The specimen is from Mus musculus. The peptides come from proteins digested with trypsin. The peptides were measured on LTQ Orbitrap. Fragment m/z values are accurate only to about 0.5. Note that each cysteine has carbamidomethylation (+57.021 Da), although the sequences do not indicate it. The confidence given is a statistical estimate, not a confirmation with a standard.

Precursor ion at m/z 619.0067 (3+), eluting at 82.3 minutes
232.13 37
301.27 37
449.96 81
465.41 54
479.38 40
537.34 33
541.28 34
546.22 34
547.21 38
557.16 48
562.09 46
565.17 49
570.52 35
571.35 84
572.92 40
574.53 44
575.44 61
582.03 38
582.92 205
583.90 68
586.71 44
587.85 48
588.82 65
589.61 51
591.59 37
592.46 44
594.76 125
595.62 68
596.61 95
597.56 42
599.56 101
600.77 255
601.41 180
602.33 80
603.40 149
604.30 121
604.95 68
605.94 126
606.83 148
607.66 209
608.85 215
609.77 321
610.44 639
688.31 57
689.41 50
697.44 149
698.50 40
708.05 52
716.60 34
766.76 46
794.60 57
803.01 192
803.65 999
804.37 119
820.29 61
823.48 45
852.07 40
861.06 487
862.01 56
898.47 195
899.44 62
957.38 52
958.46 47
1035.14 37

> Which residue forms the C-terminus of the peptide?
K = lysine.

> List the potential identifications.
{"K(+6.02)DPDINMHPLFFALGK(+6.02)": "99%"}

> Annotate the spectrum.
541.28 -> y5; 898.47 -> y8; 449.96 -> y8²⁺; 697.44 -> y12²⁺; 803.65 -> y14²⁺; 861.06 -> y15²⁺; 820.29 -> b7; 957.38 -> b8; 479.38 -> b8²⁺; 823.48 -> b14²⁺; 899.44 -> y8 isotope